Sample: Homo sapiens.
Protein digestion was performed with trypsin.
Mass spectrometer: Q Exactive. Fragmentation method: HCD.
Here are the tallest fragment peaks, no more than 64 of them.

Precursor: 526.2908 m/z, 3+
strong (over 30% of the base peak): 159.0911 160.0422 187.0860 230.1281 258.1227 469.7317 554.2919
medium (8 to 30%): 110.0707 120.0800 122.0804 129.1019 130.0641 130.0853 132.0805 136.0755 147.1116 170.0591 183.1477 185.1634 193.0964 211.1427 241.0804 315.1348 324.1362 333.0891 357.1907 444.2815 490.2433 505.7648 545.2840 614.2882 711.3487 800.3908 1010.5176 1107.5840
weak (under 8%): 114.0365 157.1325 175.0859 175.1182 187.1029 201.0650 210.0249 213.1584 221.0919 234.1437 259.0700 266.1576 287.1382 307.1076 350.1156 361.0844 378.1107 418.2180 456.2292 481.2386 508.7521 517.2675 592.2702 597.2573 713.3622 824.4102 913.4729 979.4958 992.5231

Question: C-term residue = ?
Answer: Lysine (K)

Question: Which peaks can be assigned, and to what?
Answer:
m/z 147.1116: y1 +K
m/z 614.2882: y5
m/z 713.3622: y6 +V
m/z 800.3908: y7 +S
m/z 913.4729: y8 +I
m/z 1010.5176: y9 +P
m/z 505.7648: y9^2
m/z 1107.5840: y10 +P
m/z 554.2919: y10^2
m/z 258.1227: b2 +AW
m/z 357.1907: b3 +V
m/z 129.1019: y1-18
m/z 130.0853: y1-17
m/z 597.2573: y5-17
m/z 992.5231: y9-18
m/z 545.2840: y10-18^2
m/z 230.1281: a2
m/z 183.1477: int IP-28
m/z 185.1634: int VI-28
m/z 211.1427: int IP
m/z 213.1584: int VI
m/z 110.0707: imm(H)
m/z 159.0911: imm(W)

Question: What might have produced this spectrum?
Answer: AWVIPPISVSENHK
Match confidence: probable

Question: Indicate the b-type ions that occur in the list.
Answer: b2 and b3.